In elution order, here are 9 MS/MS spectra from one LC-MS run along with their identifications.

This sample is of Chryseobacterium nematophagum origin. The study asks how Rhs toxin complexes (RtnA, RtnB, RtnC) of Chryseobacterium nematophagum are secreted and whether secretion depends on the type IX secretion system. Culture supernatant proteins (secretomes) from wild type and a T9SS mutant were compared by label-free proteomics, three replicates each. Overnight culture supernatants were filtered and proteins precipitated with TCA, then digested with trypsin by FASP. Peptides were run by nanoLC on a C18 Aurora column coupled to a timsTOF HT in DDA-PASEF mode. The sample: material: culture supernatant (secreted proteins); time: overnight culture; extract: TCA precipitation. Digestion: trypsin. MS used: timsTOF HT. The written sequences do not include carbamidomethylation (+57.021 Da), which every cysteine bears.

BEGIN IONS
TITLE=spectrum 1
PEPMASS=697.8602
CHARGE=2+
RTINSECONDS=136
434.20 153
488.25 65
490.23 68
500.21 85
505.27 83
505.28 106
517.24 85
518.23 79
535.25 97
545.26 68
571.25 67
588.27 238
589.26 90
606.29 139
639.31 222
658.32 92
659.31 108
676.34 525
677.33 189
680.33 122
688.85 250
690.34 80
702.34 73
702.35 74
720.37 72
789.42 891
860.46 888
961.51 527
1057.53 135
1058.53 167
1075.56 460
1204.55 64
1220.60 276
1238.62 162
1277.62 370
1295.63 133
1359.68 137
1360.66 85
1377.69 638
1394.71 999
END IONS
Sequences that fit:
* VGYNTAINGPFNK - 99%
Modified residues: none
Elemental formula: C63H95N17O19
Theoretical neutral mass: 1393.6990 Da
Share of listed intensity explained: 79%
Cleavages seen: 8 of 12
Fragment annotation:
* 1394.71 = precursor
* 789.42 = y7
* 860.46 = y8
* 961.51 = y9
* 676.34 = y6
* 1075.56 = y10
* 1277.62 = y12-H2O
* 1220.60 = y11-H2O
* 688.85 = precursor-H2O(2+)
* 588.27 = b6-H2O
* 639.31 = y12-H2O(2+)
* 1058.53 = y10-NH3
* 1238.62 = y11
* 434.20 = b4
* 606.29 = b6
* 1057.53 = y10-H2O
* 1295.63 = y12
* 659.31 = y6-NH3
* 505.28 = y4
* 535.25 = b5
* 589.26 = b6-NH3
* 517.24 = b5-H2O
* 518.23 = b5-NH3
* 702.35 = b7-NH3
* 488.25 = y4-NH3

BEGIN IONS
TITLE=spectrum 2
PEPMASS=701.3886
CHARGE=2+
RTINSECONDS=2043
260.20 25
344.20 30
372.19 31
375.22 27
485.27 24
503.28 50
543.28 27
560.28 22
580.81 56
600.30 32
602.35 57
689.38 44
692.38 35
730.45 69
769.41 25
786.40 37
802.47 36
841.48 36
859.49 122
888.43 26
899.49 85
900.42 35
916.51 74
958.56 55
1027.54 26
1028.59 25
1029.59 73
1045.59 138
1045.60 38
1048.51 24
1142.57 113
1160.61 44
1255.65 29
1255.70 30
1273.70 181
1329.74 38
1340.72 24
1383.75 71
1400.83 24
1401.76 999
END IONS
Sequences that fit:
* GALDSVEKVQDLK - 99%
Modified residues: none
Elemental formula: C60H104N16O22
Theoretical neutral mass: 1400.7511 Da
Share of listed intensity explained: 76%
Cleavages seen: 11 of 12
Fragment annotation:
* 1401.76 = precursor
* 1273.70 = y11
* 1045.59 = y9
* 859.49 = y7
* 1142.57 = b11
* 899.49 = b9
* 730.45 = y6
* 602.35 = y5
* 580.81 = y10(2+)
* 958.56 = y8
* 503.28 = y4
* 1160.61 = y10
* 841.48 = y7-H2O
* 692.38 = precursor-H2O(2+)
* 1255.70 = y11-H2O
* 1255.65 = b12
* 543.28 = b6
* 375.22 = y3
* 1027.54 = b10
* 260.20 = y2
* 485.27 = y4-H2O

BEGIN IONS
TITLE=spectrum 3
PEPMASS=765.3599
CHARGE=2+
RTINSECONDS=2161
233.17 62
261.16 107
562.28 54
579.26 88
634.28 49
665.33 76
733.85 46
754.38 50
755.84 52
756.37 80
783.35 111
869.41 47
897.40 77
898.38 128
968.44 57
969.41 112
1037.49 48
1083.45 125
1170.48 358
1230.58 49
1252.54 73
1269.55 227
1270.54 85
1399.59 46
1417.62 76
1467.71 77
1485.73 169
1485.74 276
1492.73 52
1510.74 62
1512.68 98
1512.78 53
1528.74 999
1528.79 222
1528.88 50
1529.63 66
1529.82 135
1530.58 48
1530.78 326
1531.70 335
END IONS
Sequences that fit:
* IFVSDANGFTEDSK - 99%
Modified residues: none
Elemental formula: C67H100N16O25
Theoretical neutral mass: 1528.7046 Da
Share of listed intensity explained: 28%
Cleavages seen: 7 of 13
Fragment annotation:
* 1170.48 = y11
* 1269.55 = y12
* 1083.45 = y10
* 783.35 = y7
* 261.16 = b2
* 579.26 = y5
* 756.37 = precursor-H2O(2+)
* 897.40 = y8
* 1252.54 = y12-NH3
* 233.17 = a2
* 968.44 = y9
* 562.28 = b5
* 1399.59 = y13-NH3

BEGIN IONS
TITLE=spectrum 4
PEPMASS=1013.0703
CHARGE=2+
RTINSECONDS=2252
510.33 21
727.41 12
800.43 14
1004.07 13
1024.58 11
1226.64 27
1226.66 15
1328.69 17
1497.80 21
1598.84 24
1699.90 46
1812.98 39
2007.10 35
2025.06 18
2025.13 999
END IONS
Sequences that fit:
* LVLTTGLTSDSPISEHVKK - 90%
Modified residues: none
Elemental formula: C89H153N23O30
Theoretical neutral mass: 2024.1154 Da
Share of listed intensity explained: 92%
Cleavages seen: 7 of 18
From protein: 4-hydroxyphenylpyruvate dioxygenase (hppD, A0A3M7THX7)
Fragment annotation:
* 2025.13 = precursor
* 1699.90 = y16
* 1812.98 = y17
* 1226.64 = y11
* 1598.84 = y15
* 510.33 = b5-H2O
* 1497.80 = y14
* 1004.07 = precursor-H2O(2+)
* 727.41 = y6
* 1024.58 = y9

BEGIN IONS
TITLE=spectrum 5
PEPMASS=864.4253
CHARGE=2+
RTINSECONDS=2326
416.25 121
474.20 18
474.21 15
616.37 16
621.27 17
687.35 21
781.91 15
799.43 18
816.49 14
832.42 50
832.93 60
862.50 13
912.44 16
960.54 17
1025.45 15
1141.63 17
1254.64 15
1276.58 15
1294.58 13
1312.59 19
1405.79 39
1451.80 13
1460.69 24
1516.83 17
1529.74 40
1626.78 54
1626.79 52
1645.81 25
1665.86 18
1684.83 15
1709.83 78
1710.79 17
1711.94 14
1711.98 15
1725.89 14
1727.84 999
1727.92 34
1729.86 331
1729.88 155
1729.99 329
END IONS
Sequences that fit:
* TPMGSFM(+15.99)GSLSTVPATK - 90%
Modified residues: oxidation on M7
Elemental formula: C74H122N18O25S2
Theoretical neutral mass: 1726.8270 Da
Share of listed intensity explained: 53%
Cleavages seen: 9 of 16
Fragment annotation:
* 1727.84 = precursor
* 416.25 = y4
* 832.93 = precursor-CH4SO(2+)+i
* 1626.79 = y16
* 832.42 = precursor-CH4SO(2+)
* 1529.74 = y15
* 1312.59 = b13
* 474.20 = b5
* 960.54 = y10
* 621.27 = b6
* 616.37 = y6
* 1254.64 = y12
* 1025.45 = b10
* 816.49 = y8
* 1294.58 = b13-H2O

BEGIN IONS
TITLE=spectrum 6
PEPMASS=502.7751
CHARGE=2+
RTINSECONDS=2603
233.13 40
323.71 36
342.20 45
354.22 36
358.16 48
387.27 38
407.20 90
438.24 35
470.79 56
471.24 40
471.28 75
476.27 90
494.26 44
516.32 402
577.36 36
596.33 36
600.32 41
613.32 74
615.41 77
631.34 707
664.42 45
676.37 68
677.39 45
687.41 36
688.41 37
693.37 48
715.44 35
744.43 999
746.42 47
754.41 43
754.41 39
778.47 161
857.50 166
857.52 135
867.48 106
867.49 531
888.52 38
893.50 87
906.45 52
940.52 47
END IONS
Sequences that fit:
* M(+15.99)LLDELVR - 98%
Modified residues: oxidation on M1
Elemental formula: C43H77N11O14S
Theoretical neutral mass: 1003.5372 Da
Share of listed intensity explained: 53%
Cleavages seen: 5 of 7
From protein: N-acetyltransferase (D1631_12490, A0A3M7TGI0)
Fragment annotation:
* 744.43 = y6
* 631.34 = y5
* 516.32 = y4
* 857.50 = y7
* 613.32 = y5-H2O
* 358.16 = LDE internal
* 494.26 = precursor-NH3(2+)
* 471.24 = LLDE internal
* 233.13 = a2
* 387.27 = y3

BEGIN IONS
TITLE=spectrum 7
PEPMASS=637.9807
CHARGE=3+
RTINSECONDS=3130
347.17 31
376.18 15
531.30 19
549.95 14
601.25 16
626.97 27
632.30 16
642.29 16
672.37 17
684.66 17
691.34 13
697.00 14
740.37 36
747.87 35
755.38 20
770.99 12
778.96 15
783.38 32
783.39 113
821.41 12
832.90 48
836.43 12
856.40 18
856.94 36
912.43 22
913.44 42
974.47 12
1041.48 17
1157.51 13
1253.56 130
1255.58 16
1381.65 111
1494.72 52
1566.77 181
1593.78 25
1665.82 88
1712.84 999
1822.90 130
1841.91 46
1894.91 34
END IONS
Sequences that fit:
* AQFAIKPDWDSDMLFK - 90%
Modified residues: none
Elemental formula: C89H130N20O25S
Theoretical neutral mass: 1910.9237 Da
Share of listed intensity explained: 67%
Cleavages seen: 7 of 15
Fragment annotation:
* 1712.84 = y14
* 1822.90 = y15-H2O
* 1253.56 = y10
* 783.39 = y13(2+)
* 1381.65 = y11
* 1494.72 = y12
* 740.37 = y6
* 747.87 = y12(2+)
* 347.17 = b3
* 912.43 = y15-NH3(2+)
* 531.30 = b5
* 1041.48 = y8

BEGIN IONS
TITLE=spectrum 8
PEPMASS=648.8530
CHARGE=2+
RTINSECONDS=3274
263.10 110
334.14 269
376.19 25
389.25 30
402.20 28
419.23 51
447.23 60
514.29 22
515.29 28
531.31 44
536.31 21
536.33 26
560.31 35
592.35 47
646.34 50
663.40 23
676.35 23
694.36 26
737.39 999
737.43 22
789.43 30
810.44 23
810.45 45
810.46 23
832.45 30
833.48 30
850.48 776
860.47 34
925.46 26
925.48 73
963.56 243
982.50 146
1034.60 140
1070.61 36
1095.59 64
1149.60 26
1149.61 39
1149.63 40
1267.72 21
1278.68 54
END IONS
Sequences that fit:
* FDALLSNFITR - 99%
Modified residues: none
Elemental formula: C60H93N15O17
Theoretical neutral mass: 1295.6874 Da
Share of listed intensity explained: 72%
Cleavages seen: 7 of 10
From protein: Aminopeptidase (D1632_16650, A0A3M7L8Z8)
Fragment annotation:
* 737.39 = y6
* 850.48 = y7
* 334.14 = b3
* 963.56 = y8
* 1034.60 = y9
* 263.10 = b2
* 447.23 = b4
* 419.23 = a4
* 1149.63 = y10
* 560.31 = b5
* 389.25 = y3
* 536.31 = y4

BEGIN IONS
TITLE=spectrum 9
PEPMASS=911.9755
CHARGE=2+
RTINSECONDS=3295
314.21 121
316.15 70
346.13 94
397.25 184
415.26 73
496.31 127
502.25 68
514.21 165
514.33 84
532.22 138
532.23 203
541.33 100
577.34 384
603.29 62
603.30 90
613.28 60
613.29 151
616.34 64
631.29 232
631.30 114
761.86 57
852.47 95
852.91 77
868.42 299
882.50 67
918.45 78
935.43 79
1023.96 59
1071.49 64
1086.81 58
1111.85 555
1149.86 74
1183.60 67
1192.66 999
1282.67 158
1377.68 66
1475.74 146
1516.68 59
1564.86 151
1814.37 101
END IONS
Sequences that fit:
* SVETDVPEIYIPIYGK - 90%
Modified residues: none
Elemental formula: C85H131N17O27
Theoretical neutral mass: 1821.9400 Da
Share of listed intensity explained: 39%
Cleavages seen: 4 of 15
Fragment annotation:
* 1192.66 = y10
* 577.34 = y5
* 631.29 = b6
* 532.23 = b5
* 514.21 = b5-H2O
* 346.13 = ETD internal
* 316.15 = b3
* 616.34 = PEIYI internal
* 613.28 = b6-H2O